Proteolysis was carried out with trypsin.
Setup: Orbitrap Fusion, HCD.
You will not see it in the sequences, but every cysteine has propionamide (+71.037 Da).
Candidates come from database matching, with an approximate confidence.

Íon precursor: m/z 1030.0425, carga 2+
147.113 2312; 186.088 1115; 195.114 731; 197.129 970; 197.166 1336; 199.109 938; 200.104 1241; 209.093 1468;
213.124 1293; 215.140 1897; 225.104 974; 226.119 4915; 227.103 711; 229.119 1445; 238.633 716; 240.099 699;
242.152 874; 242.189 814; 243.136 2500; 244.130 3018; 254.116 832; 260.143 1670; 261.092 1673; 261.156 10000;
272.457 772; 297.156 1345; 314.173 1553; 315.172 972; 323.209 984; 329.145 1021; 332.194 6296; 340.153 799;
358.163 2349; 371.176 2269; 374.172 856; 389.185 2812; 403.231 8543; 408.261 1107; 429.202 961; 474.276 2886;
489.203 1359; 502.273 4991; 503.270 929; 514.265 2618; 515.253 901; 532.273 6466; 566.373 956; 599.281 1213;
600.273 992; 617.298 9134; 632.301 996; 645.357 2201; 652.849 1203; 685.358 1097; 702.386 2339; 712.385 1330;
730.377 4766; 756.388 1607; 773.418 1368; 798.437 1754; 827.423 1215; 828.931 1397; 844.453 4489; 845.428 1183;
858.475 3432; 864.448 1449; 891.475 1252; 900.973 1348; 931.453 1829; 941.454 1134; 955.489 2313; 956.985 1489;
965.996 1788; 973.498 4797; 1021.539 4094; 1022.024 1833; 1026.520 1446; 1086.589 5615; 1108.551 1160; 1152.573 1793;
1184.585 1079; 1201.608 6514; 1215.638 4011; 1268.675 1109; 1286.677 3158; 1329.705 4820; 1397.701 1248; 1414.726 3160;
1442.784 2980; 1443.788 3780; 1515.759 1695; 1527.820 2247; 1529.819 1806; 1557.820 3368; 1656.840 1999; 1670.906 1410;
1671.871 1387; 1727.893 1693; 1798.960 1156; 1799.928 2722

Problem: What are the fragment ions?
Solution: 147.113 -> y1 +K, 261.156 -> y2 +N, 332.194 -> y3 +A, 403.231 -> y4 +A, 532.273 -> y5 +E, 645.357 -> y6 +I, 773.418 -> y7 +Q, 844.453 -> y8 +A, 1201.608 -> y11 +DLE, 1329.705 -> y12 +K, 1442.784 -> y13 +L, 1557.820 -> y14 +D, 1670.906 -> y15 +I, 1799.928 -> y16 +E, 965.996 -> y17^2+ +M, 260.143 -> b2 +KM, 389.185 -> b3 +E, 502.273 -> b4 +I, 617.298 -> b5 +D, 730.377 -> b6 +L, 858.475 -> b7 +K, 973.498 -> b8 +D, 1086.589 -> b9 +L, 1215.638 -> b10 +E, 1286.677 -> b11 +A, 1414.726 -> b12 +Q, 1527.820 -> b13 +I, 1656.840 -> b14 +E, 828.931 -> b14^2+, 1727.893 -> b15 +A, 864.448 -> b15^2+, 956.985 -> b17^2+ +AN, 244.130 -> y2-17, 315.172 -> y3-17, 514.265 -> y5-18, 515.253 -> y5-17, 756.388 -> y7-17, 827.423 -> y8-17, 1184.585 -> y11-17, 891.475 -> y16-18^2+, 371.176 -> b3-18, 599.281 -> b5-18, 600.273 -> b5-17, 955.489 -> b8-18, 1397.701 -> b12-17, 474.276 -> a4, 702.386 -> a6, 1021.539 -> parent-17^2+, 186.088 -> internal AN, 200.104 -> internal AQ, 215.140 -> internal EI-28, 229.119 -> internal ID, 242.152 -> internal QI, 242.189 -> internal LK, 243.136 -> internal EI, 261.092 -> internal ME, 314.173 -> internal LEA, 329.145 -> internal EAQ, 340.153 -> internal EID-18, 358.163 -> internal EID, 429.202 -> internal DLEA, 489.203 -> internal MEID, 1443.788 -> y13 isotope

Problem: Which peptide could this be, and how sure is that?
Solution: KMEIDLKDLEAQIEAANK
Probability: 99%

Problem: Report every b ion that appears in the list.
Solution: b2, b3, b4, b5, b6, b7, b8, b9, b10, b11, b12, b13, b14, b15 and b17.

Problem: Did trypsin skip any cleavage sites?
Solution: 2 (after K1 and K7).

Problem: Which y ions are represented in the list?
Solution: y1, y2, y3, y4, y5, y6, y7, y8, y11, y12, y13, y14, y15, y16 and y17.

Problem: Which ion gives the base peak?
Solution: The identity of the m/z 261.156 peak is y2: the last 2 residues (NK), charge 1+.